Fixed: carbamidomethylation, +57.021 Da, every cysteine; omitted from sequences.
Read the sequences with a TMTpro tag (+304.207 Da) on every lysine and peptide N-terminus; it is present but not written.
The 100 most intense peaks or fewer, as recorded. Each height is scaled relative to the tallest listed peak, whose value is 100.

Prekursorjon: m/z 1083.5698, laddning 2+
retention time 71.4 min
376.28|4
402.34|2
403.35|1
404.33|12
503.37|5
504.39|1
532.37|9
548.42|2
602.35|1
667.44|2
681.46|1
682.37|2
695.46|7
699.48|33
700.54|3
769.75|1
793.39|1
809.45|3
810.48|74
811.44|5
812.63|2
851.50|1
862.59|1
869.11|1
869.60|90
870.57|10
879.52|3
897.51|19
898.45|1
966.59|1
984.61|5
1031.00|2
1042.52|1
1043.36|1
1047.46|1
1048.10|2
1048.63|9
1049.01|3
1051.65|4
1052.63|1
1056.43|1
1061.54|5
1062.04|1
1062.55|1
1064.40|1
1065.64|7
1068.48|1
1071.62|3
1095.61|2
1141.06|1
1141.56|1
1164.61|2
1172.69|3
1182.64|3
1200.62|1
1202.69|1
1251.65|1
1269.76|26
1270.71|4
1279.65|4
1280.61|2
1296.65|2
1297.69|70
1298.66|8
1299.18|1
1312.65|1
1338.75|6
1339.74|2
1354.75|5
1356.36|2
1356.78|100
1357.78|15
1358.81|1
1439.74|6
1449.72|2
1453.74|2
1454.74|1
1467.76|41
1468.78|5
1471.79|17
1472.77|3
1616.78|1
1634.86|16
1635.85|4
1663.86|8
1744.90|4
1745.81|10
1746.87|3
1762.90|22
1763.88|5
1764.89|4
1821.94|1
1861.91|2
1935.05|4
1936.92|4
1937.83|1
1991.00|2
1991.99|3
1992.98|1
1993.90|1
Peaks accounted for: y4 (402.34) | y5 +T (503.37) | y7 +PV (699.48) | y9 +GL (869.60) | y10 +D (984.61) | y11 +S (1071.62) | y12 +T (1172.69) | y13 +P (1269.76) | y14 +S (1356.78) | y15 +D (1471.79) | y16 +Y (1634.86) | y17 +Q (1762.90) | b1 +V (404.33) | b2 +Q (532.37) | b3 +Y (695.46) | b4 +D (810.48) | b5 +S (897.51) | b7 +PT (1095.61) | b8 +S (1182.64) | b9 +D (1297.69) | b10 +G (1354.75) | b11 +L (1467.76) | b13 +PV (1663.86) | b15 +TG (1821.94) | b16 +I (1935.05) | b17 +G (1991.99) | y14-H2O (1338.75) | y17-H2O (1744.90) | y17-NH3 (1745.81) | b5-H2O (879.52) | b9-H2O (1279.65) | b11-H2O (1449.72) | a1 (376.28) | a3 (667.44) | a11 (1439.74) | y7 isotope (700.54) | b4 isotope (811.44) | y9 isotope (870.57) | b5 isotope (898.45) | y13 isotope (1270.71) | b9 isotope (1298.66) | y14 isotope (1357.78) | b11 isotope (1468.78) | y15 isotope (1472.77) | y16 isotope (1635.85) | y17 isotope (1763.88) | b17 isotope (1992.98)
Sequence: VQYDSPTSDGLPVTGIGR (confident)
Chemical formula: C88[13C]7H153N23[15N]2O32
Theoretical neutral mass: 2165.1289 Da
Precursor error: -1.8 ppm
Intensity explained: 87%
Cleavages seen: 16 of 17
Protein match: Neutral metalloproteinase (KY5_5586c, A0A291QGJ2)
Measured neutral mass: 2165.125 Da
Peptide ends: one end was not made by the enzyme

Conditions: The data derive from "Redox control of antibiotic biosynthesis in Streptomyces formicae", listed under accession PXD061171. The analysed material came from Streptomyces formicae. Conditions of this sample: material: whole-cell biomass; medium: SFM agar; time: 5 days growth. The protein sample was treated with trypsin for digestion. The instrument in this experiment was Orbitrap Eclipse; ions were fragmented by CID. Expect fragment mass errors of up to 0.5 m/z.